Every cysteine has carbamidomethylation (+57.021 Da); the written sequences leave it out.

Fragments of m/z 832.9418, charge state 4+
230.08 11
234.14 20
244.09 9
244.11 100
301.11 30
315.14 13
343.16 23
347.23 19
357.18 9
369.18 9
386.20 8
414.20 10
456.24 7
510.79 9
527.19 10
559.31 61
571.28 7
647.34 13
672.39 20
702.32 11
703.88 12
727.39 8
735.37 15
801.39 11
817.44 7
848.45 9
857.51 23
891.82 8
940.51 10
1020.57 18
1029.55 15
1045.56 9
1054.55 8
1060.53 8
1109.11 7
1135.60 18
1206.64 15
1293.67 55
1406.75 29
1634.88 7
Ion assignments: 234.14: y_2 +SK | 347.23: y_3 +I | 559.31: y_5 +PD | 672.39: y_6 +L | 857.51: y_8 +GK | 1020.57: y_9 +Y | 510.79: y_9++ | 1135.60: y_10 +D | 1206.64: y_11 +A | 1293.67: y_12 +S | 647.34: y_12++ | 1406.75: y_13 +I | 703.88: y_13++ | 817.44: y_15++ +NI | 1109.11: y_20++ | 244.11: b_2 +GW | 315.14: b_3 +A | 527.19: b_5-NH3 | 230.08: int ND | 244.09: int NE | 301.11: int AND | 343.16: int NDI | 357.18: int NEL | 414.20: int ANDI | 456.24: int IVNE
Putative IDs:
  GWANDIVNELKLENVNIISADYGKLPDISK - strong
Modifications: none
Formula: C149H238N38O48
Error: +0.9 ppm
Cleavages seen: 14 of 29
Species: Acetivibrio thermocellus
Observed mass: 3327.738 Da

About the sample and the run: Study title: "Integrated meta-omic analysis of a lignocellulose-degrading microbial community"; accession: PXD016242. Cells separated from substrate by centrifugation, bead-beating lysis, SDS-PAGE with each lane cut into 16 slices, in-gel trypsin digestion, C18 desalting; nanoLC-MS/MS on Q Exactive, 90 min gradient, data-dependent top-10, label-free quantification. Recorded for this sample: organism: SEM1b microbial consortium (Ruminiclostridium thermocellum, Coprothermobacter proteolyticus, Methanothermobacter thermautotrophicus and others); material: cells from culture; medium: spruce cellulose medium; time: 13 h. Enzyme: trypsin. These are HCD spectra acquired on Q Exactive.